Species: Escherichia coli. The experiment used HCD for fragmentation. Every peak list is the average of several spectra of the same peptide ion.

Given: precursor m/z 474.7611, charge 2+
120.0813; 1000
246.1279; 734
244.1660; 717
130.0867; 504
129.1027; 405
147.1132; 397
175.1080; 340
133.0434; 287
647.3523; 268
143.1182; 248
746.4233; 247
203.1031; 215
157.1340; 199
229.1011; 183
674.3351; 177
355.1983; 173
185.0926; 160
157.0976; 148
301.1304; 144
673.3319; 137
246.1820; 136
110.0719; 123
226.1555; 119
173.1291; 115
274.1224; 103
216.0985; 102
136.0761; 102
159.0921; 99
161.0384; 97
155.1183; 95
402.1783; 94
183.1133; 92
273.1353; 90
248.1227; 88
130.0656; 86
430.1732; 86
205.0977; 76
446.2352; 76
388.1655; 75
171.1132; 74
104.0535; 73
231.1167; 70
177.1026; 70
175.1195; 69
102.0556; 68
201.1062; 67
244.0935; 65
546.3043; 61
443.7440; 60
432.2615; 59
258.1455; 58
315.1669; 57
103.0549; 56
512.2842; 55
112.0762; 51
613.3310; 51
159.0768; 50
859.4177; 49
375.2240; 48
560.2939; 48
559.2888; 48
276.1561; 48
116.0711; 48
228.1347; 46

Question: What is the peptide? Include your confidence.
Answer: TTVTNWVK (99%)

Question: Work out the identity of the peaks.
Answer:
147.1132 → y1
246.1820 → y2
432.2615 → y3
546.3043 → y4
647.3523 → y5
746.4233 → y6
203.1031 → b2
129.1027 → y1-H2O
130.0867 → y1-NH3
185.0926 → b2-H2O
175.1080 → a2
315.1669 → internal VTN
402.1783 → internal TNW
159.0921 → immonium W

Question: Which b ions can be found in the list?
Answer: b2.

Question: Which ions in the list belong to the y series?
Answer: y1, y2, y3, y4, y5 and y6.

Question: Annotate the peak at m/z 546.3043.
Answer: The peak at m/z 546.3043 belongs to y4, i.e. the last 4 residues (NWVK), charge 1+.